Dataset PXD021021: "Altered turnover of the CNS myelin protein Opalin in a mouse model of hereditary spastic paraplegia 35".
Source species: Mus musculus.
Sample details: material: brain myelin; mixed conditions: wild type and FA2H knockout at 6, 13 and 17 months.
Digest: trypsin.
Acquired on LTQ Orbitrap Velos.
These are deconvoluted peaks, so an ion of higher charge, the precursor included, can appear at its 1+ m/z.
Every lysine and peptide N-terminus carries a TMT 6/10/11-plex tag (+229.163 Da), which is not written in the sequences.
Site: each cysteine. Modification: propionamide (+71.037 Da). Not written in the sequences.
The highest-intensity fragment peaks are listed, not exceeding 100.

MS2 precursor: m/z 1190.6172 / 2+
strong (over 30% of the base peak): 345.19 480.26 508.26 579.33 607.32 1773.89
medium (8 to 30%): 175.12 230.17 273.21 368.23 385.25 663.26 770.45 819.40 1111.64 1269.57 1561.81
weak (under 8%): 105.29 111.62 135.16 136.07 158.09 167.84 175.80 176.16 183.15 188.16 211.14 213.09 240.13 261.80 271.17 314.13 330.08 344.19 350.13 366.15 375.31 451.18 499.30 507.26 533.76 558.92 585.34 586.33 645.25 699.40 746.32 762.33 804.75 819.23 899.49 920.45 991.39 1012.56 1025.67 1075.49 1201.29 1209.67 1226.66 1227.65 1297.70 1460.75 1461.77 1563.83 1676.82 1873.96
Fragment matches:
mz,ion
175.12,y1 +R
385.25,y3 +PI
499.30,y4 +N
586.33,y5 +S
770.45,y7 +AL
899.49,y8 +E
1012.56,y9 +I
1111.64,y10 +V
1226.66,y11 +D
1297.70,y12 +A
1460.75,y13 +Y
1561.81,y14 +T
1676.82,y15 +D
1773.89,y16 +P
345.19,b1 +D
508.26,b2 +Y
607.32,b3 +V
819.40,b5 +PD
920.45,b6 +T
1269.57,b9 +YAD
158.09,y1-NH3
271.17,y2-NH3
368.23,y3-NH3
480.26,a2
579.33,a3
183.15,internal PI-CO
211.14,internal PI
213.09,internal PD
314.13,internal PDT
350.13,internal YAD
663.26,internal PDTYAD
136.07,imm. Y
230.17,whole tag
Matches:
1. DYVPDTYADVIEALSNPIR | 99%
Chemical formula: C104[13C]4H167N24[15N]O35
Precursor error: +1.6 ppm
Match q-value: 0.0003
Stretches of unproven order: A13-L14, P17-I18